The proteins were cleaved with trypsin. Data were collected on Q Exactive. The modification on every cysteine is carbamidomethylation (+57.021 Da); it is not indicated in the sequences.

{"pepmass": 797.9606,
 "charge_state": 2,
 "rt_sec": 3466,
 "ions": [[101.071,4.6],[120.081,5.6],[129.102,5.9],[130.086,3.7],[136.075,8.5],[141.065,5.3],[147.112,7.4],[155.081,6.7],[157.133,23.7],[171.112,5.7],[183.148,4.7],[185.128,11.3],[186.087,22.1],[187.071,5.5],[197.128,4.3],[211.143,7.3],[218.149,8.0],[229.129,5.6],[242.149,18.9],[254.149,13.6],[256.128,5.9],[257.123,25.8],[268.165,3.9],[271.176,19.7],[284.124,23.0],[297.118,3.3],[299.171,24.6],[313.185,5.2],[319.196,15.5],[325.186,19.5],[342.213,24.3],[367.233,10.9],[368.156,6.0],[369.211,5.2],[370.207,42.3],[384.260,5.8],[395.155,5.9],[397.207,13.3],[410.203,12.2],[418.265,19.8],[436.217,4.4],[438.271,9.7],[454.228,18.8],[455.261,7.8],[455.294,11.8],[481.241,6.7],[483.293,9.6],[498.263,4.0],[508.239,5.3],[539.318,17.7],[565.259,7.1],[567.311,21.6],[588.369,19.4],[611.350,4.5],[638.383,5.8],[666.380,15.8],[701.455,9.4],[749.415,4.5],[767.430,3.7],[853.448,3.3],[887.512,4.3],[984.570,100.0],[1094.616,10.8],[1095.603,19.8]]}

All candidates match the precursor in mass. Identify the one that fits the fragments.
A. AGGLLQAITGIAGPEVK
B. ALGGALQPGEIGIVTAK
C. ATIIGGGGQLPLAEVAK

Choose B, ALGGALQPGEIGIVTAK.

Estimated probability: 99%
Peaks accounted for:
imm Q	101.071
y1-H2O	129.102
y1-NH3	130.086
y1	147.112
internal PG	155.081
a2	157.133
internal LG	171.112
b2	185.128
internal GGA	186.087
internal GE	187.071
y2	218.149
b3	242.149
a4	271.176
internal PGE	284.124
b4	299.171
internal ALQ	313.185
y3	319.196
a5	342.213
b5	370.207
internal PGEI	397.207
y4	418.265
internal PGEIG	454.228
a6	455.294
b6	483.293
internal PGEIGI	567.311
y6	588.369
b7	611.350
y7	701.455
y9	887.512
y10	984.570
y11-H2O	1094.616
y11-NH3	1095.603